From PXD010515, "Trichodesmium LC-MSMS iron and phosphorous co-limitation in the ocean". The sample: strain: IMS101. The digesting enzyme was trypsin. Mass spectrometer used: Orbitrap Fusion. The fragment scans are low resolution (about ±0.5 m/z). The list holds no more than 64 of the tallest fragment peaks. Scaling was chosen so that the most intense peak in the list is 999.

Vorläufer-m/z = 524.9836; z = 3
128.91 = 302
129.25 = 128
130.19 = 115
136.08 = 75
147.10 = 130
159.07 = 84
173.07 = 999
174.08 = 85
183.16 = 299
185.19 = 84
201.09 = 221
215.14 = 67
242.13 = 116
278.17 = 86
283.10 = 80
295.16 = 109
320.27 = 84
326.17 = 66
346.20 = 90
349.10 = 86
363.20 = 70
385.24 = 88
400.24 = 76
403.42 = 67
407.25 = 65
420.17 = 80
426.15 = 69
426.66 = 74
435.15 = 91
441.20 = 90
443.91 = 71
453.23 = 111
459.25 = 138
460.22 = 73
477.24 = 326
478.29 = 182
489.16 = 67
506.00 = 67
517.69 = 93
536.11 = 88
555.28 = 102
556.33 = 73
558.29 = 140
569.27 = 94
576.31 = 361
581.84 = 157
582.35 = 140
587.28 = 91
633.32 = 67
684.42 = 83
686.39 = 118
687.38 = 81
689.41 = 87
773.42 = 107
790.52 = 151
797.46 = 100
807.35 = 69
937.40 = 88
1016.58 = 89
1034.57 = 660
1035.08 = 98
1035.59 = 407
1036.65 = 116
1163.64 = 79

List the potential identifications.
SIPLKPFTLVGATTK, probability 99%

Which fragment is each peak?
y1 (147.10); y3 (349.10); y4 (420.17); y5 (477.24); y6 (576.31); y7 (689.41); y8 (790.52); y9 (937.40); y10 (1034.57); y10(2+) (517.69); y11(2+) (581.84); y12(3+) (426.15); b2 (201.09); y5-H2O (459.25); y6-H2O (558.29); y8-NH3 (773.42); y10-H2O (1016.58); b2-H2O (183.16); a2 (173.07)

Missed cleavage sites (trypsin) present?
It has none.